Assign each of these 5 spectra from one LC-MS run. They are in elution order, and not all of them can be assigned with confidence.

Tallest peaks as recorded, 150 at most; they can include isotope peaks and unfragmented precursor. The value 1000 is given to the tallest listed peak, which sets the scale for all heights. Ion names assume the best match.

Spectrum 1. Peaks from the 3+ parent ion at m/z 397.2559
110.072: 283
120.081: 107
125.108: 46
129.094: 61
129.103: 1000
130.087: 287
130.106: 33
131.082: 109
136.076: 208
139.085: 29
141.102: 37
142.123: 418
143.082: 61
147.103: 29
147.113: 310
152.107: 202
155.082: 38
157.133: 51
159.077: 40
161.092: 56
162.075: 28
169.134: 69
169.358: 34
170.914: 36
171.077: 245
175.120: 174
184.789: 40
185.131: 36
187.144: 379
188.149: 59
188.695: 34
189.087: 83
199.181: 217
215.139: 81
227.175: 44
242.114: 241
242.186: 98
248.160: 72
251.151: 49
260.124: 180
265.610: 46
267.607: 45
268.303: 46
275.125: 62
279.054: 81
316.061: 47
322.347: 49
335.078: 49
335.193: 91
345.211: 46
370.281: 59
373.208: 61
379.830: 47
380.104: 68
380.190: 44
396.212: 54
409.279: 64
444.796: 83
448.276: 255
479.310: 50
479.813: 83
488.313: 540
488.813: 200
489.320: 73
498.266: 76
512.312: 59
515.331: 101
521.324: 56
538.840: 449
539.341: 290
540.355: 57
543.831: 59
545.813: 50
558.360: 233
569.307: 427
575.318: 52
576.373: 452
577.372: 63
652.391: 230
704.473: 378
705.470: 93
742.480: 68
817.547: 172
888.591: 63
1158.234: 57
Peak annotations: [(129.103, "y1-H2O"), (488.313, "y9 2+"), (576.373, "y5"), (538.840, "y10 2+"), (187.144, "a2"), (704.473, "y6"), (147.113, "y1"), (539.341, "y10 2+ M+1"), (130.087, "y1-NH3"), (448.276, "y4"), (242.114, "internal-TSA-H2O"), (558.360, "y5-H2O"), (488.813, "y9 2+ M+1"), (260.124, "internal-TSA"), (817.547, "y7"), (705.470, "y6 M+1"), (335.193, "y3"), (444.796, "y8 2+"), (215.139, "b2"), (248.160, "y2"), (742.480, "b7"), (409.279, "y7 2+"), (888.591, "y8"), (577.372, "y5 M+1"), (373.208, "b4"), (188.149, "a2 M+1"), (370.281, "internal-LKK"), (479.310, "y9-H2O 2+"), (345.211, "a4"), (130.106, "y1-H2O M+1")]
Peptide: LTSALKKLSTK
Est. probability: 0.99
Also possible: none

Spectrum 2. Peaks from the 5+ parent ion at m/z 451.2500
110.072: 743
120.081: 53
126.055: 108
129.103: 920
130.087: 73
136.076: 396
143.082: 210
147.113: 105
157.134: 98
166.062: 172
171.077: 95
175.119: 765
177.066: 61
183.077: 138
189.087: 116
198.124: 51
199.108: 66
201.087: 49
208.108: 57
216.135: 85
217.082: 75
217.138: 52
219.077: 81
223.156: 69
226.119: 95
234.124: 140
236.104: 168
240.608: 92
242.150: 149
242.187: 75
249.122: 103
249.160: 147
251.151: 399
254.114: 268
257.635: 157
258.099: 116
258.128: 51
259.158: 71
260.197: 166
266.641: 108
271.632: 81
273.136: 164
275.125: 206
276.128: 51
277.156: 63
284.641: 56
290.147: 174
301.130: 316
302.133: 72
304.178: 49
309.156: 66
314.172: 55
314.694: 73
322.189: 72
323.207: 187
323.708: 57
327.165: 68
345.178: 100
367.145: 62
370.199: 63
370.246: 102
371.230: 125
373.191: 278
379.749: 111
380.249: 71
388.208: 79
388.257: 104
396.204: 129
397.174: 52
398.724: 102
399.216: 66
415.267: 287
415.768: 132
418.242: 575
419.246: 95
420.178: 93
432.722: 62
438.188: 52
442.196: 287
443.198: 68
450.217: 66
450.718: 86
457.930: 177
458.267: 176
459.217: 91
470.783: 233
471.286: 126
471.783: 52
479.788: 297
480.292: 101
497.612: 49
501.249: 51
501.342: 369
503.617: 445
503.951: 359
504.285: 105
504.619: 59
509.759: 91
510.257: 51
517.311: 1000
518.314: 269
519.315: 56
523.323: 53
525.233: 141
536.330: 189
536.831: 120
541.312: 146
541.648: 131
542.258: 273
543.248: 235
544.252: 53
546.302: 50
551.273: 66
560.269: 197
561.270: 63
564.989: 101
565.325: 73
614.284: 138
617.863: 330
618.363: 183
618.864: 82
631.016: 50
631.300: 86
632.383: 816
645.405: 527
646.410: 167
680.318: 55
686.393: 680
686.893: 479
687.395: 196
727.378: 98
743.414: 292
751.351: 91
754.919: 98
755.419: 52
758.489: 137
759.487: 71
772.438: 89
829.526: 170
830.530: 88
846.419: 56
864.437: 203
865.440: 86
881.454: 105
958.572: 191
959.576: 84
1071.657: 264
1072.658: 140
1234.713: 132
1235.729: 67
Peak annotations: [(517.311, "y4"), (175.119, "y1"), (110.072, "H immonium"), (686.393, "y11 2+"), (418.242, "y3"), (645.405, "y5"), (686.893, "y11 2+ M+1"), (503.617, "y12 3+"), (251.151, "internal-IH"), (136.076, "Y immonium"), (503.951, "y12 3+ M+1"), (617.863, "y10 2+"), (301.130, "internal-HY"), (479.788, "y8 2+"), (415.267, "y7 2+"), (442.196, "b4-NH3"), (542.258, "b5-H2O"), (518.314, "y4 M+1"), (1071.657, "y9"), (470.783, "y8-H2O 2+"), (275.125, "internal-HH"), (560.269, "b5"), (687.395, "y11 2+ M+2"), (958.572, "y8"), (536.330, "y9 2+"), (323.207, "y5 2+"), (618.363, "y10 2+ M+1"), (457.930, "y11 3+"), (458.267, "y11 3+ M+1"), (290.147, "y2"), (829.526, "y7"), (646.410, "y5 M+1"), (273.136, "internal-HY-CO"), (249.160, "internal-YL-CO"), (541.312, "y13 3+"), (1072.658, "y9 M+1"), (183.077, "internal-EA-H2O"), (614.284, "b6-NH3"), (758.489, "y6"), (1234.713, "y10"), (415.768, "y7 2+ M+1"), (541.648, "y13 3+ M+1"), (471.286, "y8-H2O 2+ M+1"), (536.831, "y9 2+ M+1"), (189.087, "internal-SE-CO"), (379.749, "y6 2+"), (881.454, "b8"), (504.285, "y12 3+ M+2"), (564.989, "y14 3+"), (480.292, "y8 2+ M+1"), (345.178, "b3"), (754.919, "y12 2+"), (419.246, "y3 M+1"), (509.759, "b9 2+"), (459.217, "b4"), (830.530, "y7 M+1"), (631.300, "b6"), (216.135, "b2"), (959.576, "y8 M+1"), (618.864, "y10 2+ M+2"), (271.632, "b5-H2O 2+"), (388.208, "internal-IHH"), (242.187, "internal-LK"), (217.082, "internal-SE"), (565.325, "y14 3+ M+1"), (314.694, "y5-NH3 2+"), (322.189, "internal-AIH"), (302.133, "internal-HY M+1"), (259.158, "y4 2+"), (380.249, "y6 2+ M+1"), (759.487, "y6 M+1"), (223.156, "internal-IH-CO"), (443.198, "b4-NH3 M+1"), (327.165, "b3-H2O"), (551.273, "internal-IHHY"), (199.108, "b2-NH3"), (561.270, "b5 M+1"), (277.156, "internal-YL"), (504.619, "y12 3+ M+3"), (323.708, "y5 2+ M+1"), (519.315, "y4 M+2"), (314.172, "internal-LEA"), (438.188, "internal-HHY"), (755.419, "y12 2+ M+1"), (276.128, "internal-HH M+1"), (501.249, "b9-NH3 2+"), (510.257, "b9 2+ M+1"), (198.124, "b2-H2O"), (201.087, "internal-EA")]
Peptide: KSENTAIHHYLEALKVKDR
Est. probability: 0.99
Also possible: none

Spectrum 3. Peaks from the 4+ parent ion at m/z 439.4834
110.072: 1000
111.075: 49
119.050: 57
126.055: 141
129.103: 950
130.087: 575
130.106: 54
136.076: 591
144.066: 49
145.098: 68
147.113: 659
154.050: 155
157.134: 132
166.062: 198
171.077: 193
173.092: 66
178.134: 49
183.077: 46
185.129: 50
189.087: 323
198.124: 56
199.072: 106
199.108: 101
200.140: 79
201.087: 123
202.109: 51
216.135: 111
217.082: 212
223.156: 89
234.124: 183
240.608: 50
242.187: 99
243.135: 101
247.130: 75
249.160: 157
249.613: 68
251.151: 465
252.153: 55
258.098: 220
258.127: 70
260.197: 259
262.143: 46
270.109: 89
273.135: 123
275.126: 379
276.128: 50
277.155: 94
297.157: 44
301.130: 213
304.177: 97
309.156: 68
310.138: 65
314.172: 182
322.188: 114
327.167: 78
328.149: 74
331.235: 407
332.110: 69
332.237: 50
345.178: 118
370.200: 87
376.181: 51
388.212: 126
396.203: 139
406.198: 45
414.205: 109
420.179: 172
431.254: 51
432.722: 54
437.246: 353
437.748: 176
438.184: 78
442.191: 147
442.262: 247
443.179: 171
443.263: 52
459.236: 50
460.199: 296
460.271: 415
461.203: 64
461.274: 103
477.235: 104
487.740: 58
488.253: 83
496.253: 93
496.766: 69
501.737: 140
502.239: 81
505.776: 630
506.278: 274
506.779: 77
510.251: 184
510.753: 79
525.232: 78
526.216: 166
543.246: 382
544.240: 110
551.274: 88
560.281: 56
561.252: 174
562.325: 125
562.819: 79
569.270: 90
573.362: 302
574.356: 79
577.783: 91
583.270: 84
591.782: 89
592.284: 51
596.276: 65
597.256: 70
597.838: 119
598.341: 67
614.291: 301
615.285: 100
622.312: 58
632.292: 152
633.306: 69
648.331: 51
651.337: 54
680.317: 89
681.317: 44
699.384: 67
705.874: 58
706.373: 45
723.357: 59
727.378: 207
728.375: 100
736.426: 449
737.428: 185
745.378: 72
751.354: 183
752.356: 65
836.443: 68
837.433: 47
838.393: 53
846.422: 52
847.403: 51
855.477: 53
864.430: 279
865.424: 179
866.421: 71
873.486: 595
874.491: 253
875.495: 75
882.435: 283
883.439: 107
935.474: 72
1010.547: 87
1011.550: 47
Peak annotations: [(110.072, "H immonium"), (129.103, "y1-H2O"), (147.113, "y1"), (505.776, "y8 2+"), (873.486, "y7"), (136.076, "Y immonium"), (130.087, "y1-NH3"), (251.151, "internal-IH"), (736.426, "y6"), (331.235, "y3"), (543.246, "b5-H2O"), (275.126, "internal-HH"), (437.246, "y7 2+"), (189.087, "internal-SE-CO"), (573.362, "y5"), (882.435, "b8"), (864.430, "b8-H2O"), (506.278, "y8 2+ M+1"), (260.197, "y2"), (874.491, "y7 M+1"), (301.130, "internal-HY"), (217.082, "internal-SE"), (737.428, "y6 M+1"), (510.251, "b9 2+"), (314.172, "internal-LEA"), (437.748, "y7 2+ M+1"), (561.252, "b5"), (443.179, "b4-NH3"), (249.160, "internal-YL-CO"), (632.292, "b6"), (442.191, "b4-H2O"), (501.737, "b9-NH3 2+"), (157.134, "internal-AI-CO"), (388.212, "internal-IHH"), (273.135, "internal-HY-CO"), (201.087, "internal-EA"), (597.838, "y10 2+"), (345.178, "b3"), (322.188, "internal-AIH"), (216.135, "b2"), (883.439, "b8 M+1"), (199.072, "internal-SE-H2O"), (477.235, "internal-YLEA"), (199.108, "b2-NH3"), (243.135, "internal-LE"), (242.187, "y2-H2O"), (277.155, "internal-YL"), (591.782, "b10 2+"), (223.156, "internal-IH-CO"), (551.274, "internal-IHHY"), (1010.547, "y8"), (583.270, "b10-NH3 2+"), (502.239, "b9-NH3 2+ M+1"), (510.753, "b9 2+ M+1"), (327.167, "b3-H2O"), (506.779, "y8 2+ M+2"), (247.130, "internal-HH-CO"), (875.495, "y7 M+2"), (328.149, "b3-NH3"), (745.378, "b7"), (332.110, "internal-SEN(+0.98)"), (496.766, "y8-H2O 2+"), (598.341, "y10 2+ M+1"), (173.092, "b3 2+"), (705.874, "y12 2+"), (198.124, "b2-H2O"), (252.153, "internal-IH M+1"), (130.106, "y1-H2O M+1"), (855.477, "y7-H2O"), (592.284, "b10 2+ M+1"), (332.237, "y3 M+1"), (276.128, "internal-HH M+1"), (185.129, "internal-AI"), (111.075, "H immonium M+1"), (1011.550, "y8 M+1"), (183.077, "internal-EA-H2O"), (406.198, "internal-YLE"), (706.373, "y12 2+ M+1")]
Peptide: KSEN(+0.98)TAIHHYLEALK
Est. probability: 0.99
Also possible: none

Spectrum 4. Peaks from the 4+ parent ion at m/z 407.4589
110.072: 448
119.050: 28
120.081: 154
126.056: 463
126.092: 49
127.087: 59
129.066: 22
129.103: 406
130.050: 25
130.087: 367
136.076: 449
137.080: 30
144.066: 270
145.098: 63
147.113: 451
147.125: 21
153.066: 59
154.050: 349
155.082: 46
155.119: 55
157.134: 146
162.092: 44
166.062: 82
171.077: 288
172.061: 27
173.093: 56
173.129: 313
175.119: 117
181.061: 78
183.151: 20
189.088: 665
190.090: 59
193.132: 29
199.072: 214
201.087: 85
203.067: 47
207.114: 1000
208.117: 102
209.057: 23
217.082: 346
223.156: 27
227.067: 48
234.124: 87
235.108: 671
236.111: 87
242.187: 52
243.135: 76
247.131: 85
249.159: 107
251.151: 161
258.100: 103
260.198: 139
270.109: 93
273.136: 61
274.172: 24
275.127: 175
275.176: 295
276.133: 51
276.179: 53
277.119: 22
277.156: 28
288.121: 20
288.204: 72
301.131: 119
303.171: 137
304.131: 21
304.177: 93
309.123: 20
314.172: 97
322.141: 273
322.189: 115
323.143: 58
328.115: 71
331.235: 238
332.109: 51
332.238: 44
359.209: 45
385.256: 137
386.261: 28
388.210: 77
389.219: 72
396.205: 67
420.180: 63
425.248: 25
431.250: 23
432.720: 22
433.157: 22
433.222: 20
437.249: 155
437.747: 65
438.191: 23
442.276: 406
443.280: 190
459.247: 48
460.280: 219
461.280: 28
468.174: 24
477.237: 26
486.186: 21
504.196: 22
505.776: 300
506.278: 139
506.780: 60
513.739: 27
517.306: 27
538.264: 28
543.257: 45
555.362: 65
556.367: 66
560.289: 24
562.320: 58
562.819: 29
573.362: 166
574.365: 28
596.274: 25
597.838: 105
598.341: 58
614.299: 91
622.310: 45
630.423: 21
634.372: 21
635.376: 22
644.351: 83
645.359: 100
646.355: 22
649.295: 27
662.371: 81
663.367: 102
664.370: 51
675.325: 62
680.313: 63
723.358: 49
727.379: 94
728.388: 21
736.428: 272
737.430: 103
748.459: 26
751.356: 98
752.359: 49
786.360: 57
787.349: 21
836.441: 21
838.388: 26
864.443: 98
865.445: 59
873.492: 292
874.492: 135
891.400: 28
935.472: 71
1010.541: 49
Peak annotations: [(189.088, "a2"), (147.113, "y1"), (136.076, "Y immonium"), (110.072, "H immonium"), (129.103, "y1-H2O"), (130.087, "y1-NH3"), (217.082, "b2"), (505.776, "y8 2+"), (873.492, "y7"), (736.428, "y6"), (331.235, "y3"), (460.280, "y4"), (199.072, "b2-H2O"), (573.362, "y5"), (437.249, "y7 2+"), (260.198, "y2"), (506.278, "y8 2+ M+1"), (874.492, "y7 M+1"), (322.189, "internal-AIH"), (597.838, "y10 2+"), (737.430, "y6 M+1"), (314.172, "internal-LEA"), (270.109, "internal-N(+0.98)TA-H2O"), (388.210, "internal-IHH"), (437.747, "y7 2+ M+1"), (506.780, "y8 2+ M+2"), (190.090, "a2 M+1"), (598.341, "y10 2+ M+1"), (562.320, "y9 2+"), (242.187, "y2-H2O"), (332.109, "b3"), (1010.541, "y8"), (459.247, "internal-AIHH"), (543.257, "internal-HYLE"), (332.238, "y3 M+1"), (137.080, "Y immonium M+1"), (562.819, "y9 2+ M+1"), (574.365, "y5 M+1"), (461.280, "y4 M+1"), (891.400, "b8"), (477.237, "internal-YLEA"), (438.191, "internal-HHY"), (504.196, "b5"), (433.157, "b4"), (486.186, "b5-H2O"), (288.121, "internal-N(+0.98)TA")]
Peptide: SEN(+0.98)TAIHHYLEALK
Est. probability: 0.99
Also possible: none

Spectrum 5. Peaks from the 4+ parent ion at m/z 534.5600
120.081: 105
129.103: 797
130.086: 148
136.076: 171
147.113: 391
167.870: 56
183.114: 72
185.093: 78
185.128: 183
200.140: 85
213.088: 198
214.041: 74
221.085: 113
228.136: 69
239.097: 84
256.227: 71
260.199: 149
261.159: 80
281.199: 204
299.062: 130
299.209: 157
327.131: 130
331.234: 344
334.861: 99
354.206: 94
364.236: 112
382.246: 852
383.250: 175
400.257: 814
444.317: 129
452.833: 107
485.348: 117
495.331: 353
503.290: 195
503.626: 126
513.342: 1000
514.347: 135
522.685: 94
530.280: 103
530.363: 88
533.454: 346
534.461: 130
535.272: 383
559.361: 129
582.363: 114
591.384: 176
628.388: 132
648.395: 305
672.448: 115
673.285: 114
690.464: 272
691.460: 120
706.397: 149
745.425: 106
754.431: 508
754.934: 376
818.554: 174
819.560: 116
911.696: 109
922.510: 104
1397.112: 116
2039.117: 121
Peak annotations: [(513.342, "b5"), (382.246, "b4-H2O"), (400.257, "b4"), (129.103, "y1-H2O"), (754.431, "y13 2+"), (147.113, "y1"), (754.934, "y13 2+ M+1"), (495.331, "b5-H2O"), (331.234, "y3"), (648.395, "y11 2+"), (690.464, "y6"), (281.199, "b3-H2O"), (213.088, "internal-N(+0.98)P"), (503.290, "y13 3+"), (185.128, "internal-LA"), (591.384, "y5"), (383.250, "b4-H2O M+1"), (818.554, "y7"), (136.076, "Y immonium"), (299.209, "b3"), (260.199, "y2"), (130.086, "y1-NH3"), (514.347, "b5 M+1"), (327.131, "internal-PDN"), (444.317, "y4"), (503.626, "y13 3+ M+1"), (485.348, "a5"), (819.560, "y7 M+1"), (582.363, "y10-H2O 2+"), (745.425, "y13-H2O 2+"), (120.081, "F immonium"), (354.206, "b7-H2O 2+"), (200.140, "b2"), (261.159, "internal-FL"), (185.093, "internal-N(+0.98)P-CO"), (183.114, "b2-NH3")]
Peptide: KAVTLN(+0.98)PDNSYIKVFLALK
Est. probability: 0.75
Also possible: KAVTLNPDNSYIKVFLALK at M+1 (prob. 0.20)
The extra dalton could be deamidation or an isotope peak.

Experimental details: Species: Homo sapiens. Digestion: trypsin. MS/MS fragmentation: HCD.